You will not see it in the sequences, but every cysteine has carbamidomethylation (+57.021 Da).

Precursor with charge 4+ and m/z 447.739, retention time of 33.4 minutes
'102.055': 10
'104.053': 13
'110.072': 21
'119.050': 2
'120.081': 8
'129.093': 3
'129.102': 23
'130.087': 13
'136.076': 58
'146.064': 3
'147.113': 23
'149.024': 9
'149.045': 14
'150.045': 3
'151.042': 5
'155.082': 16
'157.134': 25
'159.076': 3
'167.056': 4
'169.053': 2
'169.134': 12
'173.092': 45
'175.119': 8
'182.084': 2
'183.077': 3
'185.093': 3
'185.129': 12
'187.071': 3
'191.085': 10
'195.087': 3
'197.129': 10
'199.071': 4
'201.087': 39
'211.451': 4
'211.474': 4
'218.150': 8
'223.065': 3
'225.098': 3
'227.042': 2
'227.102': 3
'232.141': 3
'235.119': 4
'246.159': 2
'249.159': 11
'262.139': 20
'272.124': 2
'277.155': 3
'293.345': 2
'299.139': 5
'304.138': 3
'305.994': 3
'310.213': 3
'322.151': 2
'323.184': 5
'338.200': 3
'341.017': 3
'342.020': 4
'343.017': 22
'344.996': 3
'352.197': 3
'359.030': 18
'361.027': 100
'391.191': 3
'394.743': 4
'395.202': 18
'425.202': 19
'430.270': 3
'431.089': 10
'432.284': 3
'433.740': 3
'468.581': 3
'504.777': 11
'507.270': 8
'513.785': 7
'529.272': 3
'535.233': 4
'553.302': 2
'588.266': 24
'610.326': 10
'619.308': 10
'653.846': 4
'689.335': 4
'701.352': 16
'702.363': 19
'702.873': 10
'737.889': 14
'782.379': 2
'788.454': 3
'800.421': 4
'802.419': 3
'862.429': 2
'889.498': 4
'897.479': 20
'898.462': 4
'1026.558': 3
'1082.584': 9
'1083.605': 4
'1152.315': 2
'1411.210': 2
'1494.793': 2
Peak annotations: [(147.113, "y1"), (262.139, "y2"), (425.202, "y3"), (588.266, "y4"), (701.352, "y5"), (800.421, "y6"), (897.479, "y7"), (1082.584, "y9"), (610.326, "y10²⁺"), (653.846, "y11²⁺"), (702.363, "y12²⁺"), (468.581, "y12³⁺"), (737.889, "y13²⁺"), (802.419, "y14²⁺"), (185.129, "b2"), (129.102, "y1-H2O"), (130.087, "y1-NH3"), (504.777, "y8-NH3²⁺"), (157.134, "a2"), (272.124, "internal AEA"), (304.138, "internal PSH-H2O"), (310.213, "internal PVI"), (322.151, "internal PSH"), (323.184, "internal HGK"), (507.270, "internal PSHGK"), (102.055, "imm E"), (110.072, "imm H"), (136.076, "imm Y")]
Best candidate: LAEAPSHGKPVIYYDK - 99%
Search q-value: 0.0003
Protein match: Sporulation initiation inhibitor protein Soj (soj, Q181S6)
Neutral mass: 1786.927 Da
Order not shown by the fragments: L1-A2, G8-K9

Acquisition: Sampled organism(s): Clostridioides difficile 630. Conditions of this sample: strain: 630; material: spores; extract: total spore proteins, urea 8 M. The digest was prepared with trypsin. Run on Q Exactive HF, fragmented with HCD.